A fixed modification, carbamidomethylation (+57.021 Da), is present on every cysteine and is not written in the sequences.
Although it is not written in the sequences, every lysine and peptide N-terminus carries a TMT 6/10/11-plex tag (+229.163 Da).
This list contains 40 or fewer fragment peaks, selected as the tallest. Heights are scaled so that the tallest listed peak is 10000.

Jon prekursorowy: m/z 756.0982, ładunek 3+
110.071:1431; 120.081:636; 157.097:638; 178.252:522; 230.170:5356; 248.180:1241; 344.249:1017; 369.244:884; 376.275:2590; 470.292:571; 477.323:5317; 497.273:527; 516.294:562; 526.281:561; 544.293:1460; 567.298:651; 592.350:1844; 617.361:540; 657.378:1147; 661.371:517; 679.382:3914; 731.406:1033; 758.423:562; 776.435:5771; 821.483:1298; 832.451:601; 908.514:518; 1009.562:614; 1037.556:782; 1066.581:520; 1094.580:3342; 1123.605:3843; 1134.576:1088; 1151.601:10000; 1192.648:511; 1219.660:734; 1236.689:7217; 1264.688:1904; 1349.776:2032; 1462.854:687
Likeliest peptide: RTFNTSTGGLLLPSDTK, 99%
Modifications: only the fixed ones | Formula: C94[13C]8H170N24[15N]2O31 | Theoretical neutral mass: 2265.2734 Da | Error: -0.3 ppm | Bond coverage: 9 of 16 | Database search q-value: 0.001 | Organism: Homo sapiens | Observed mass: 2265.273 Da | Peptide ends: one end was not made by the enzyme
Assigned peaks: 120.081 -> imm(F), 230.170 -> intact tag, 376.275 -> y1, 470.292 -> b2-NH3, 477.323 -> y2, 567.298 -> b9-H2O^2, 592.350 -> y3, 617.361 -> b3-NH3, 657.378 -> y11-NH3^2, 661.371 -> y4-H2O, 679.382 -> y4, 731.406 -> b4-NH3, 758.423 -> y5-H2O, 776.435 -> y5, 832.451 -> b5-NH3, 1009.562 -> a7, 1037.556 -> b7, 1066.581 -> a8, 1094.580 -> b8, 1123.605 -> a9, 1134.576 -> b9-NH3, 1151.601 -> b9, 1236.689 -> a10, 1264.688 -> b10

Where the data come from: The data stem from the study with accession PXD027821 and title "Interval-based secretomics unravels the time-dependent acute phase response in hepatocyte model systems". Species sampled: Homo sapiens. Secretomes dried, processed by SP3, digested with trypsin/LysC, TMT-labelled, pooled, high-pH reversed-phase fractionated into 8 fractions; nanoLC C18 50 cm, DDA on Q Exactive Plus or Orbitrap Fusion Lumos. Recorded for this sample: material: secretome (cell culture supernatant). The proteins had been digested by trypsin.